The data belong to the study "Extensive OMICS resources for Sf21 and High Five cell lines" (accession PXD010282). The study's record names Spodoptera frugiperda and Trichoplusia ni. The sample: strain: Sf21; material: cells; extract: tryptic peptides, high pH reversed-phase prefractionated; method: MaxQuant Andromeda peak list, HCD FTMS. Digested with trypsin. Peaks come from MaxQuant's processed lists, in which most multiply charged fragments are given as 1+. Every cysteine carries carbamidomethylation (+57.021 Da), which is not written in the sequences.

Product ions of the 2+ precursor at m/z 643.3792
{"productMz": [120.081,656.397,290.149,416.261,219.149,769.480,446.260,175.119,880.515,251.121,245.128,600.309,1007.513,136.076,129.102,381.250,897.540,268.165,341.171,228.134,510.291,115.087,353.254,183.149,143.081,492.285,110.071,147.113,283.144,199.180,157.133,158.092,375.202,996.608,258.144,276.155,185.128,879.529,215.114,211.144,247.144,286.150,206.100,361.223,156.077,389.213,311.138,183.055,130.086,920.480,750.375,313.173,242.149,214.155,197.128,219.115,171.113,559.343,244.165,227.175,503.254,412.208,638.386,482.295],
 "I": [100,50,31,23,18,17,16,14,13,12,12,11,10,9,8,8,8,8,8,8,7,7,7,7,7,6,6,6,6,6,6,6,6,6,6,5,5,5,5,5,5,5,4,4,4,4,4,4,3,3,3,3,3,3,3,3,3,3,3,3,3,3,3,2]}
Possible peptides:
1. AAFVQLPIGLEK | confident, 99%
Formula: C61H100N14O16; Calculated monoisotopic mass: 1284.7442 Da; Precursor mass error: -0.3 ppm; Intensity explained: 66%; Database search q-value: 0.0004; Specificity: one end was not made by the enzyme; Order not fixed by the main ion series: G9-L10
Annotated peaks: 115.087 -> a2, 120.081 -> Imm-F, 129.102 -> y1-H2O, 130.086 -> y1-NH3, 143.081 -> b2, 147.113 -> y1, 171.113 -> int. IG, 183.149 -> int. LP-CO, 211.144 -> int. LP, 214.155 -> int. QL-CO, 219.149 -> int. FV-CO, 228.134 -> int. VQ, 242.149 -> int. QL, 247.144 -> int. FV, 258.144 -> y2-H2O, 268.165 -> int. PIG, 276.155 -> y2, 290.149 -> b3, 361.223 -> a4, 375.202 -> int. FVQ, 381.250 -> int. LPIG, 389.213 -> b4, 446.260 -> y4, 510.291 -> int. PIGLE, 559.343 -> y5, 638.386 -> y6-H2O, 656.397 -> y6, 769.480 -> y7, 879.529 -> y8-H2O, 880.515 -> y8-NH3, 897.540 -> y8, 996.608 -> y9